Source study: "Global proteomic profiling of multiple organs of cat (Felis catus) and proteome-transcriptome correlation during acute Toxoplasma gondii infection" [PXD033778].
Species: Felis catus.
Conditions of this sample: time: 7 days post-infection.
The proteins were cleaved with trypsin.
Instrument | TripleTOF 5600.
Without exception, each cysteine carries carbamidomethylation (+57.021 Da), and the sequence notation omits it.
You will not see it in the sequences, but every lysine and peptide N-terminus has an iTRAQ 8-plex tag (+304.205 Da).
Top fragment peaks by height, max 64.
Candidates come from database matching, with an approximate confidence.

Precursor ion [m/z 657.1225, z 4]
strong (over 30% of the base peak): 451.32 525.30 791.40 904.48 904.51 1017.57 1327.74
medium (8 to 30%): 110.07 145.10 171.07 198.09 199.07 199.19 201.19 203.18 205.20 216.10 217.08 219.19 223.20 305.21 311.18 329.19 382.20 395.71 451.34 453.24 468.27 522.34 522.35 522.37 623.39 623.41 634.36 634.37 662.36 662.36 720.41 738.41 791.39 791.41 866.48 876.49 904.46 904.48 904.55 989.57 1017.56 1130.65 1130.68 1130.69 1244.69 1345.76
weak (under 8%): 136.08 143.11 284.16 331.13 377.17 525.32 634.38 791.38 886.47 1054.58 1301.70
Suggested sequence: YGHELLINTLITSGADTAK
Probability: 99%
Formula: C103[13C]14H193N29[15N]2O36; Calculated monoisotopic mass: 2624.4635 Da; Bonds covered: 14 of 18; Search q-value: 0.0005; Residues whose order the peaks leave open: T12-S13, G14-D16
Labelled peaks: y(1) 451.32; y(2) 522.35; y(3) 623.41; y(6) 866.48; y(8) 1054.58; b(1) 468.27; b(2) 525.30; b(3) 662.36; b(4) 791.40; b(5) 904.48; b(6) 1017.57; b(7) 1130.65; b(8) 1244.69; b(9) 1345.76; y(4)-H2O 720.41; b(5)-H2O 886.47; b(9)-H2O 1327.74; a(3) 634.37; a(5) 876.49; a(6) 989.57; int. SGAD 331.13; imm. H 110.07; imm. Y 136.08; whole tag 305.21